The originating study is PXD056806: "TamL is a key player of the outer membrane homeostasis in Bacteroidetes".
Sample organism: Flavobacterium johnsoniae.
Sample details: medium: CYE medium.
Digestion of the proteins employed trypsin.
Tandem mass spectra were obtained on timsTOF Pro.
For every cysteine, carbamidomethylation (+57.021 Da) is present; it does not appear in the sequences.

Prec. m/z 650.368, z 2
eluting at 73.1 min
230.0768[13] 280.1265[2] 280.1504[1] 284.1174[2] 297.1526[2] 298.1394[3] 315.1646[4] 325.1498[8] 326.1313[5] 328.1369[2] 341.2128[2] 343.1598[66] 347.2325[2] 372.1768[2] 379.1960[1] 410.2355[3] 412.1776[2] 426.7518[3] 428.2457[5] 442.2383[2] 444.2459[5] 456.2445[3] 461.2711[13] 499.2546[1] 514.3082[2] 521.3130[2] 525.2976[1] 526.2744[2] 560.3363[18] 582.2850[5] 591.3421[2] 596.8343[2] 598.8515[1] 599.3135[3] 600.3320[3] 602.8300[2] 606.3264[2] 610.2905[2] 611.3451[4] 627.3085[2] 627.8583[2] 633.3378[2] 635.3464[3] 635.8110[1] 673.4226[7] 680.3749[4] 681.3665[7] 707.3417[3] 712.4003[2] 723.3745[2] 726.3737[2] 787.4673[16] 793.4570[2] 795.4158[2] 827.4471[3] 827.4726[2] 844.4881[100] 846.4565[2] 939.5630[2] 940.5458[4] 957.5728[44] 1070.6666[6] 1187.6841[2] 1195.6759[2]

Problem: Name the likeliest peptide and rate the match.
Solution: NDLIGNLVNTVK, 99%

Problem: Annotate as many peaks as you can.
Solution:
347.2325: y3
461.2711: y4
560.3363: y5
673.4226: y6
787.4673: y7
844.4881: y8
957.5728: y9
230.0768: b2
343.1598: b3
456.2445: b4
627.3085: b6
444.2459: y4-NH3
939.5630: y9-H2O
940.5458: y9-NH3
325.1498: b3-H2O
326.1313: b3-NH3
315.1646: a3
599.3135: a6

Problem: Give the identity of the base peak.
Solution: m/z 844.4881 corresponds to y8, i.e. the last 8 residues (GNLVNTVK), charge 1+.

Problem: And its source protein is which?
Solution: LemA protein (SAMN05444388_113102, A0A1M6S338), residues 51 to 62 (not unique: other genes encoding it, 1).

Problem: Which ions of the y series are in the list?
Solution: y3, y4, y5, y6, y7, y8 and y9.